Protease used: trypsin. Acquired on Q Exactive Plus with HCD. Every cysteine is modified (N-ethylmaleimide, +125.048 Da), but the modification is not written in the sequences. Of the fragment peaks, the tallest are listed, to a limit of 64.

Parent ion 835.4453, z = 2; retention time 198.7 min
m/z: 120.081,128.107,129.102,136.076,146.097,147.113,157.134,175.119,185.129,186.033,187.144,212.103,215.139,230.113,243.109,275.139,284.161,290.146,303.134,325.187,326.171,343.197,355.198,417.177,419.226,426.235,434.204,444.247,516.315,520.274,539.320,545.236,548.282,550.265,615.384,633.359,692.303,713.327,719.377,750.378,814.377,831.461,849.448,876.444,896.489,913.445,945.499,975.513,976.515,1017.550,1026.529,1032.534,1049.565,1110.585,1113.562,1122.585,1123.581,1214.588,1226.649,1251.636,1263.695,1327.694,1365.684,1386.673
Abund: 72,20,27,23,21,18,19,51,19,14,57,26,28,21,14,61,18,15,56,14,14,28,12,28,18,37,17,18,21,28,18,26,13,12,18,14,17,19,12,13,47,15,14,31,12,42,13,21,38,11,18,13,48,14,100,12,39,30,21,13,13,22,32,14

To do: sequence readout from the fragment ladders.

Neutral precursor mass: 1668.876 Da, from m/z 835.4453 at charge 2+.

y fragments, read from the C-terminus, starting with one water and one proton (19.018):
y1 175.119: +156.101 = R
y2 290.146: +115.027 = D
y4 550.265: +260.119 = perhaps L/I + M(+15.99), or P + Y (order unknown)
y5 713.327: +163.062 = Y
y6 814.377: +101.050 = T
y7 913.445: +99.068 = V
y8 1026.529: +113.084 = L/I
y9 1113.562: +87.033 = S
y10 1226.649: +113.087 = L/I
y11 1327.694: +101.045 = T
Step from the final y ion to the whole peptide (MH+): 342.19 = perhaps R + W (order unknown)

b ions, from the N-terminus, starting at a proton (1.007):
b2 215.139: +214.132 = perhaps L/I + T (order unknown)
b3 343.197: +128.058 = Q
b4 444.247: +101.050 = T

From these steps alone: {214.132}QTLSLVTY{260.119}DR. Leu and Ile weigh the same, so both are written L.

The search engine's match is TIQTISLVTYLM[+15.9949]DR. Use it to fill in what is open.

The gap of 214.132 is TI, calculated 214.132.
The gap of 260.119 is LM[+15.9949], calculated 260.119.
Total: 1668.876 Da calculated, 1668.876 Da from the precursor.

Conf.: 0.99
Labelled peaks: y9 at 1113.562 | a2 at 187.144 | y1 at 175.119 | y9-CH4SO at 1049.565 | y6 at 814.377 | y7 at 913.445 | b4-H2O at 426.235 | b2 at 215.139 | b3 at 343.197 | imm(Y) at 136.076 | y11 at 1327.694 | y10 at 1226.649 | y5 at 713.327 | y8 at 1026.529 | b5-H2O at 539.320 | b4 at 444.247 | y2 at 290.146 | b3-NH3 at 326.171 | y7-CH4SO at 849.448 | b3-H2O at 325.187 | y9-H2O^2+ at 548.282 | y11-CH4SO at 1263.695 | y6-CH4SO at 750.378 | y4 at 550.265 | y12-H2O^2+ at 719.377